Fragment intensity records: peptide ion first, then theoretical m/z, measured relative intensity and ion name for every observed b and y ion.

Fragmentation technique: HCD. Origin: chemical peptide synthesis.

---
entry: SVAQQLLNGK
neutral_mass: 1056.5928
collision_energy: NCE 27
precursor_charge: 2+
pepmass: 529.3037
mz_array: [147.113, 187.108, 204.134, 258.145, 318.177, 386.203, 400.735, 431.261, 436.253, 485.788, 514.262, 544.345, 627.346, 672.404, 740.430, 800.462, 854.473, 871.500]
intensity_array: [3, 44, 9, 11, 19, 4, 5, 16, 21, 2, 3, 21, 3, 41, 1, 23, 11, 100]
ann: ["y1", "b2", "y2", "b3", "y3", "b4", "y7++", "y4", "y8++", "y9++", "b5", "y5", "b6", "y6", "b7", "y7", "b8", "y8"]

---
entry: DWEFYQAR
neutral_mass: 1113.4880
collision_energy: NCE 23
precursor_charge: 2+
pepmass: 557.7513
mz_array: [175.119, 246.156, 302.114, 374.215, 407.198, 431.156, 500.238, 537.278, 578.225, 684.346, 741.288, 813.389]
intensity_array: [3, 7, 60, 13, 1, 30, 4, 36, 6, 70, 2, 100]
ann: ["y1", "y2", "b2", "y3", "y6++", "b3", "y7++", "y4", "b4", "y5", "b5", "y6"]

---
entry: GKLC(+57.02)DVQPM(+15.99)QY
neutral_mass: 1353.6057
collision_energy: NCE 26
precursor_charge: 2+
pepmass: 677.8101
mz_array: [182.081, 186.124, 310.140, 457.175, 459.238, 523.244, 554.228, 574.265, 587.273, 673.334, 682.286, 801.392, 1045.480]
intensity_array: [8, 9, 19, 8, 6, 12, 100, 8, 6, 24, 10, 79, 25]
ann: ["y1", "b2", "y2", "y3", "b4", "b9++", "y4", "b5", "b10++", "b6", "y5", "b7", "b9"]

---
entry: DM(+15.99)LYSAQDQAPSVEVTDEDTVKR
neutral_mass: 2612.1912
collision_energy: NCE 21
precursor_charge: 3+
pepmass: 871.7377
mz_array: [263.070, 376.154, 482.241, 531.775, 539.217, 596.296, 626.249, 697.286, 737.873, 747.400, 773.391, 825.345, 837.421, 862.427, 894.934, 940.372, 958.963, 963.474, 994.482, 1037.998, 1062.543, 1068.430, 1119.530, 1139.467, 1176.072, 1191.585, 1474.738]
intensity_array: [39, 46, 1, 1, 22, 2, 8, 6, 21, 2, 11, 4, 12, 2, 25, 2, 29, 2, 36, 100, 1, 1, 51, 4, 25, 1, 4]
ann: ["b2", "b3", "y8++", "y9++", "b4", "y10++", "b5", "b6", "y13++", "y6", "y14++", "b7", "y15++", "y7", "y16++", "b8", "y17++", "y8", "y18++", "y19++", "y9", "b9", "y20++", "b10", "y21++", "y10", "y13"]

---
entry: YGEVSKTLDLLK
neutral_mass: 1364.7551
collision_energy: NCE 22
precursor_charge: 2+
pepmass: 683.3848
mz_array: [147.113, 221.092, 260.197, 350.135, 373.281, 449.203, 488.308, 508.821, 536.235, 553.790, 573.342, 601.392, 601.853, 610.332, 664.330, 702.440, 765.378, 830.535, 878.462, 917.567, 993.489, 1016.635, 1106.573, 1202.699, 1219.657]
intensity_array: [58, 25, 25, 67, 100, 43, 16, 30, 12, 13, 39, 6, 47, 11, 27, 50, 13, 27, 9, 95, 86, 34, 35, 5, 58]
ann: ["y1", "b2", "y2", "b3", "y3", "b4", "y4", "y9++", "b5", "b10++", "y10++", "y5", "y11++", "b11++", "b6", "y6", "b7", "y7", "b8", "y8", "b9", "y9", "b10", "y11", "b11"]

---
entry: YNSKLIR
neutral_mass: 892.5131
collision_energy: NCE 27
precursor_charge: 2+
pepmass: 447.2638
mz_array: [175.119, 278.114, 288.203, 308.711, 365.146, 365.732, 401.287, 493.241, 529.382, 606.325, 616.414, 719.409, 730.457]
intensity_array: [18, 31, 11, 11, 5, 52, 32, 2, 21, 3, 100, 3, 31]
ann: ["y1", "b2", "y2", "y5++", "b3", "y6++", "y3", "b4", "y4", "b5", "y5", "b6", "y6"]

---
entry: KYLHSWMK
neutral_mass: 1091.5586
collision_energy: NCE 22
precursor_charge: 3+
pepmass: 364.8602
mz_array: [147.113, 271.658, 276.136, 278.153, 315.174, 344.665, 401.207, 405.250, 408.214, 464.233, 473.734, 482.739, 542.309, 551.265, 629.341, 688.324, 815.420]
intensity_array: [30, 18, 11, 22, 5, 30, 25, 4, 11, 16, 26, 100, 8, 59, 4, 28, 4]
ann: ["y1", "b4++", "y4++", "y2", "b5++", "y5++", "y6++", "b3", "b6++", "y3", "b7++", "y7++", "b4", "y4", "b5", "y5", "b6"]

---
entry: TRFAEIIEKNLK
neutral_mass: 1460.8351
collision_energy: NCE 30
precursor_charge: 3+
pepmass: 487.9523
mz_array: [147.113, 260.197, 303.156, 316.192, 372.734, 374.240, 405.224, 429.276, 476.262, 502.335, 601.830, 605.304, 631.377, 658.372, 718.388, 744.461, 831.472, 857.545, 960.515]
intensity_array: [40, 9, 6, 2, 16, 9, 3, 16, 13, 17, 11, 100, 61, 7, 59, 35, 7, 4, 7]
ann: ["y1", "y2", "b5++", "y5++", "y6++", "y3", "b3", "y7++", "b4", "y4", "b10++", "b5", "y5", "b11++", "b6", "y6", "b7", "y7", "b8"]